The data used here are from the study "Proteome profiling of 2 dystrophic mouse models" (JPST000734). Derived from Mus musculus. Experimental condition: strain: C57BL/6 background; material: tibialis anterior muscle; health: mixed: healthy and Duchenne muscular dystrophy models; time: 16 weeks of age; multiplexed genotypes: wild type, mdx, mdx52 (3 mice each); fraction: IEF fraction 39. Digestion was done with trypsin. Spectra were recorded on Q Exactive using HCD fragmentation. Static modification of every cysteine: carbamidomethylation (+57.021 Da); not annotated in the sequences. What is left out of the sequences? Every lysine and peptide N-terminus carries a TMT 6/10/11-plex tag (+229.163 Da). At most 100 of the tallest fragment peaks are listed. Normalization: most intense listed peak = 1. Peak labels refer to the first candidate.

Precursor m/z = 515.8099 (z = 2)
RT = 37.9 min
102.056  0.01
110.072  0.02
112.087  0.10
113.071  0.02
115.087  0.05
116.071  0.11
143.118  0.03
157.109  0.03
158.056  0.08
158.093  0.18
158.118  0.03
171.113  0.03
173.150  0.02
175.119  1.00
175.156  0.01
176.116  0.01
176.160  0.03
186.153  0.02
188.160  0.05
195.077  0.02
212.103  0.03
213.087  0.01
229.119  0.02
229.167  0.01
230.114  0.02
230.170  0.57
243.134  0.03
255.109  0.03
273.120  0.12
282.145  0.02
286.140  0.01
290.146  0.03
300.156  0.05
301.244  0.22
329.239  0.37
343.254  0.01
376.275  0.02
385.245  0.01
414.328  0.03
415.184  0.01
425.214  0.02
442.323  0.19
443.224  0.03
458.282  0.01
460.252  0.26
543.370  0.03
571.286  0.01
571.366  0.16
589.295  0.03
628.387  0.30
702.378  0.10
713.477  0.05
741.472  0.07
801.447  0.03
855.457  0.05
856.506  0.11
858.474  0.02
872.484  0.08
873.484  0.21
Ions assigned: y1 at 175.12, intact tag at 230.17, b1 at 329.24, b4 at 628.39, y4 at 460.25, a1 at 301.24, b2 at 442.32, y1-NH3 at 158.09, b3 at 571.37, y2-NH3 at 273.12, b6 at 856.51, y6 at 702.38, imm(R-NH3) at 112.09, b5 at 741.47, a5 at 713.48, IEG internal at 300.16, a3 at 543.37, a2 at 414.33, GL-CO internal at 143.12, IE internal at 243.13, y2 at 290.15, GL internal at 171.11, y4-NH3 at 443.22, y5 at 589.30, y1-H2O at 157.11, IEG-H2O internal at 282.15, LD internal at 229.12, EGLD internal at 415.18, imm(E) at 102.06, GLD internal at 286.14, y5-H2O at 571.29
Plausible peptides:
1) VIEGLDR (prob. 99%)
Explained intensity: 80%
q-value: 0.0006